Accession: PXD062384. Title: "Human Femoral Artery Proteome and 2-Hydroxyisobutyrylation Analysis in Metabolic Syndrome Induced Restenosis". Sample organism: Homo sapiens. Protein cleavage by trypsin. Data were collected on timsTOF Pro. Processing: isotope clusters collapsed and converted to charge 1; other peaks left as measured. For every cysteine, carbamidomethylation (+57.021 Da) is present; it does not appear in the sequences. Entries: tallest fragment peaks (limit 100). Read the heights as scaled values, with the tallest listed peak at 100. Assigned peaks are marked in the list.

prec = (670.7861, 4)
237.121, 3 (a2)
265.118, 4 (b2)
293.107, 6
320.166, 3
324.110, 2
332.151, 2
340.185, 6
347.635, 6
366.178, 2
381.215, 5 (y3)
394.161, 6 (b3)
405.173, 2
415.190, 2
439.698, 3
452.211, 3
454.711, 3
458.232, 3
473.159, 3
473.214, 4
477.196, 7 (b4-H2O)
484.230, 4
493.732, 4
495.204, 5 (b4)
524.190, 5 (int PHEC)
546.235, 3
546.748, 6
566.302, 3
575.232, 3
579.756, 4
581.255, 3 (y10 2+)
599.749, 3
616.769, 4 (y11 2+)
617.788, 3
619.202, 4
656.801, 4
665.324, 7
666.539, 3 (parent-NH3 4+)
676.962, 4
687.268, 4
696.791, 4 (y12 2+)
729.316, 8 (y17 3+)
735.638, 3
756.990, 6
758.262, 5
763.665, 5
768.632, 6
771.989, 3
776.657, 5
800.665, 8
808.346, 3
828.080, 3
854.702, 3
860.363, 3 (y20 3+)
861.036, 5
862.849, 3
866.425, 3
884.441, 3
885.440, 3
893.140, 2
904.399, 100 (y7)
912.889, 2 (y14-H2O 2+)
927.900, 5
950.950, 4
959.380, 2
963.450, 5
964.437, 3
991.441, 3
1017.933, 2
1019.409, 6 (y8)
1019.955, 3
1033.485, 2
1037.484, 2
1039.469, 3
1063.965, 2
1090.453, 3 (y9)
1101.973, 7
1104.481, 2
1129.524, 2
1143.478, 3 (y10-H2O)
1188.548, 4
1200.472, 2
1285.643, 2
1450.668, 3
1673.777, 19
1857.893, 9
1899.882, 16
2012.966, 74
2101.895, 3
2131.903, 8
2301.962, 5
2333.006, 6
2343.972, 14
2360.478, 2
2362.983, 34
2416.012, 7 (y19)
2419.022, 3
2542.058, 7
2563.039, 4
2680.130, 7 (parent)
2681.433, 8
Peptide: TYETTLEK(+162.05)CCAAADPHECYAK
Reliability: moderate, 80%
Precursor neutral mass: 2679.115 Da